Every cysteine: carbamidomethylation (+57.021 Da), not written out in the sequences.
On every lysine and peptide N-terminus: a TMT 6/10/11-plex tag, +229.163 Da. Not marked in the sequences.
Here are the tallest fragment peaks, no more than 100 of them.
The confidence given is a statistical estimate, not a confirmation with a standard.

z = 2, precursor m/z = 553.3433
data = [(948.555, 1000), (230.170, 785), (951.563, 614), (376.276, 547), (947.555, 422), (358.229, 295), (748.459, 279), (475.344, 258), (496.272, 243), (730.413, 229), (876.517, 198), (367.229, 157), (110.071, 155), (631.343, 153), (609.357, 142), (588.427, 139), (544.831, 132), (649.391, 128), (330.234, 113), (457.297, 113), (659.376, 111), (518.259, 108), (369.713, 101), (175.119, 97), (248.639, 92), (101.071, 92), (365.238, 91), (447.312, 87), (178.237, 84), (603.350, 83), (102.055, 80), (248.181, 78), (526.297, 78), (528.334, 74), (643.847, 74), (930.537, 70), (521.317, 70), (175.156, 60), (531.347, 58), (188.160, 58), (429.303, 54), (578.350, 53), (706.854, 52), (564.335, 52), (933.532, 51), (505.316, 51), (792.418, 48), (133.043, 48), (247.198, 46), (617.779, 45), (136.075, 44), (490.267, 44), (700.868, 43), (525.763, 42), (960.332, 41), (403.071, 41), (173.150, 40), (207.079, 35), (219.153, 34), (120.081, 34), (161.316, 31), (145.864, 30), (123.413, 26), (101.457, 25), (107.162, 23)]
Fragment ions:
376.276 y1
447.312 y2
578.350 y3
649.391 y4
748.459 y5
358.229 b2
457.297 b3
528.334 b4
659.376 b5
730.413 b6
330.234 a2
429.303 a3
544.831 parent-NH3++
230.170 whole tag
ID: GAVAMAK [99%]
Mods: only the fixed ones
Calculated mass: 1104.6731 Da
Explained intensity: 34%
Cleavages seen: 5 of 6
Observed mass: 1104.672 Da

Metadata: Species of origin: Felis catus. Experimental condition: material: kidney medulla. The proteins had been digested by trypsin. Measured on Orbitrap Fusion Lumos.